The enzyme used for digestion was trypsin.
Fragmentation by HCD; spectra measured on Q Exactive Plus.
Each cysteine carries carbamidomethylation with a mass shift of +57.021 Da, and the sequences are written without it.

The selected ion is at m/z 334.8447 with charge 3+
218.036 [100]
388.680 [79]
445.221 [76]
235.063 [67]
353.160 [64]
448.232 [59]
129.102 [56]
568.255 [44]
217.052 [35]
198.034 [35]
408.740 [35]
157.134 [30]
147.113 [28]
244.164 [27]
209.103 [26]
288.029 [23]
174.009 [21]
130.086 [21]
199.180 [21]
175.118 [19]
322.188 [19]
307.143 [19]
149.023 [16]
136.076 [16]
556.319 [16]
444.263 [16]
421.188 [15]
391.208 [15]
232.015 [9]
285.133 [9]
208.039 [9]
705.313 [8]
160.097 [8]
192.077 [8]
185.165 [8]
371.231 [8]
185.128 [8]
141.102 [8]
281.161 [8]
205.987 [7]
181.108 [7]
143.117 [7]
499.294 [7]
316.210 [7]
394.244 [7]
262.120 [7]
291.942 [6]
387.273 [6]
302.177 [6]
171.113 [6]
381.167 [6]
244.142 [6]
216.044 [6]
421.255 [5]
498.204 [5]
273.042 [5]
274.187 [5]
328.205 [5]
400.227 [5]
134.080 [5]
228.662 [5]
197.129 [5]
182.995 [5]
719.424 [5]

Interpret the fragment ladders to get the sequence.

Taking the precursor at m/z 334.8447 with its charge of 3+, we get a neutral mass of 1001.512 Da.

y ladder from the C-terminus, baseline water + proton = 19.018:
y1 147.113: +128.095 = K
y2 307.143: +160.030 = C(+57.02)
y3 421.188: +114.045 = N
y4 568.255: +147.067 = F
y5 705.313: +137.058 = H
From the end of the y ladder to the whole peptide (MH+): 297.21 = a gap, not read here

Result: (297.21 Da)HFNCK, incomplete where a mass is shown.

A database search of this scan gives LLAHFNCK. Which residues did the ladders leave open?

LLA accounts for the 297.21 gap (calc. 297.205).
The whole peptide comes to 1001.512 Da, against 1001.512 measured.

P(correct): 99%
Peak labels:
y1	147.113
y2	307.143
y3	421.188
y4	568.255
y5	705.313
y5(2+)	353.160
y6(2+)	388.680
y7(2+)	445.221
y1-H2O	129.102
y1-NH3	130.086
a2	199.180
int(LAH)	322.188